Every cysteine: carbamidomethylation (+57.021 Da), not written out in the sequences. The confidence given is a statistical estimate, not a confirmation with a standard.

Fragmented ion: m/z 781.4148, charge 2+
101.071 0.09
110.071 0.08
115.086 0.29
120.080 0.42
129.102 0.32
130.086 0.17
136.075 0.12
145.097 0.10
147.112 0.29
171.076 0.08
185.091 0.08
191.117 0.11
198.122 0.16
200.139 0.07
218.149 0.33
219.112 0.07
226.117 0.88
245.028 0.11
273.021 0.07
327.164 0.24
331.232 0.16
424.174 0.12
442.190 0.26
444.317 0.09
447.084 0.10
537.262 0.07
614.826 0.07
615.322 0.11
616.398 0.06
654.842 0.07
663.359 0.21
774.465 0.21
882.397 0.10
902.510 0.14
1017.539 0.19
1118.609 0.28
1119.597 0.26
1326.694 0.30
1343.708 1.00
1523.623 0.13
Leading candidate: FAPQTDQGTATLLAK
Assignment confidence: near certain
Calculated monoisotopic mass: 1560.8148 Da; Error: +0.2 ppm; Backbone bonds with an ion: 9 of 14; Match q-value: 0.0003
Peak labels: y13 at 1343.71 | internal PQ at 226.12 | imm(F) at 120.08 | y2 at 218.15 | y1-H2O at 129.10 | y13-NH3 at 1326.69 | y1 at 147.11 | y11 at 1118.61 | internal PQTD at 442.19 | internal PQT at 327.16 | y13-H2O^2 at 663.36 | y8 at 774.47 | y10 at 1017.54 | y1-NH3 at 130.09 | internal PQ-CO at 198.12 | y3 at 331.23 | a2 at 191.12 | y12-NH3^2 at 615.32 | imm(Q) at 101.07 | y4 at 444.32 | y12-H2O^2 at 614.83 | y2-H2O at 200.14 | b2 at 219.11 | y6 at 616.40

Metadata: The protease here was trypsin. The mass spectrometer used for acquisition was Q Exactive. Fragments with a clear isotope pattern were recalculated as singly charged ions.